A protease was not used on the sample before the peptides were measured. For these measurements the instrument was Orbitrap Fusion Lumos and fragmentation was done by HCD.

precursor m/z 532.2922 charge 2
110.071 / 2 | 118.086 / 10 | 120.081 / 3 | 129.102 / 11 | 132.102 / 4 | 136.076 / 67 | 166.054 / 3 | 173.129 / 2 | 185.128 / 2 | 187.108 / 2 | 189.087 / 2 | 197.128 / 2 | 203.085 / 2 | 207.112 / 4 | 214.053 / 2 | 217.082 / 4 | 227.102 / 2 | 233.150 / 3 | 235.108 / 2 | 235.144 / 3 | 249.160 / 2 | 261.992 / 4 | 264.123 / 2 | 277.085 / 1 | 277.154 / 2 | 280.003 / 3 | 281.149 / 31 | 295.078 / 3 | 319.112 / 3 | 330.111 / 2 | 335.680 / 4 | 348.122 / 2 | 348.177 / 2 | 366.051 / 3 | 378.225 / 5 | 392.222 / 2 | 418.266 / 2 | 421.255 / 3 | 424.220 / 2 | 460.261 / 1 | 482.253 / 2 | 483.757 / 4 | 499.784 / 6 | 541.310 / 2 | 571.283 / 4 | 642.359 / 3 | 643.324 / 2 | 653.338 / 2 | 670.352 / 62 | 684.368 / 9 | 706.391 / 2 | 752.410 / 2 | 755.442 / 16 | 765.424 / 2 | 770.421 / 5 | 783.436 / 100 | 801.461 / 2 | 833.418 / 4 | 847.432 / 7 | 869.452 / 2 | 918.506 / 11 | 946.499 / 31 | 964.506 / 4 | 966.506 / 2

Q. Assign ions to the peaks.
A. {"783.436": "b7", "136.076": "Imm-Y", "670.352": "b6", "281.149": "y2", "946.499": "b8", "755.442": "a7", "918.506": "a8", "118.086": "y1", "684.368": "PRTSEI internal", "217.082": "SE internal", "964.506": "y8", "335.680": "b6²⁺", "571.283": "PRTSE internal", "642.359": "a6", "249.160": "IY-CO internal", "765.424": "b7-H2O", "189.087": "TS internal", "392.222": "b7²⁺", "277.154": "IY internal", "197.128": "b2", "541.310": "b5"}

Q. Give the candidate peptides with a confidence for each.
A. VPRTSEIYV
Assignment confidence: secure
Alternative assignments: -

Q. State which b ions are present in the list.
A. b2, b5, b6, b7 and b8.